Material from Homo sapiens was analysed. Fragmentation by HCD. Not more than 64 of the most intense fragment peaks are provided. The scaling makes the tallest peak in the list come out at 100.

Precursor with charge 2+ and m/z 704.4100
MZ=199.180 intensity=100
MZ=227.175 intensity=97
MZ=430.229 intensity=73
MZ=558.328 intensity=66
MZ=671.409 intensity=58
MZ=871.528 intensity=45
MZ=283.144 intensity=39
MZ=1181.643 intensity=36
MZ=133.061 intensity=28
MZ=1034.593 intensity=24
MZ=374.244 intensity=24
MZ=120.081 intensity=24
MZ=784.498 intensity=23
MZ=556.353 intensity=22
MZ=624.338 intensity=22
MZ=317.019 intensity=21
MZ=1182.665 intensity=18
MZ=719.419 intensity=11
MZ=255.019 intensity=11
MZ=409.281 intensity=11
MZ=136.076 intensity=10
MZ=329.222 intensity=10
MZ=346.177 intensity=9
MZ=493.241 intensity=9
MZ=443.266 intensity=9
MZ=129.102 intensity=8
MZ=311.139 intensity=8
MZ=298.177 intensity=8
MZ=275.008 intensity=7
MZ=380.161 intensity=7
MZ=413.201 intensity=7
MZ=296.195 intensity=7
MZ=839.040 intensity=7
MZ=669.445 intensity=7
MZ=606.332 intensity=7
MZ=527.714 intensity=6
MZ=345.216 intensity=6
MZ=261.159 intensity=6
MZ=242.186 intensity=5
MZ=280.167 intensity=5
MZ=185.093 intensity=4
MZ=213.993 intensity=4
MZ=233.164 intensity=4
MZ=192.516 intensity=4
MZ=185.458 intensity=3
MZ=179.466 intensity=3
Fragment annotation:
y1 +N: 133.06
y4 +PSI: 430.23
y5 +K: 558.33
y6 +I: 671.41
y7 +L: 784.50
y8 +S: 871.53
y9 +Y: 1034.59
y10 +F: 1181.64
b2 +II: 227.18
b3 +F: 374.24
b5 +YS: 624.34
y4-NH3: 413.20
b5-H2O: 606.33
b6-H2O: 719.42
a2: 199.18
internal-PS: 185.09
internal-IF-CO: 233.16
internal-IK: 242.19
internal-IF: 261.16
internal-PSI-H2O: 280.17
internal-FY-CO: 283.14
internal-PSI: 298.18
internal-FY: 311.14
Imm-F: 120.08
Imm-Y: 136.08
Hits: {"IIFYSLIKPSIN": 0.90}
Mods: none
Error: -8.4 ppm
Matched intensity: 80%
Bonds covered: 8 of 11
Source protein: ATP-dependent RNA helicase SUPV3L1, mitochondrial (SUPV3L1, Q8IYB8)
Order not shown by the fragments: P9-I11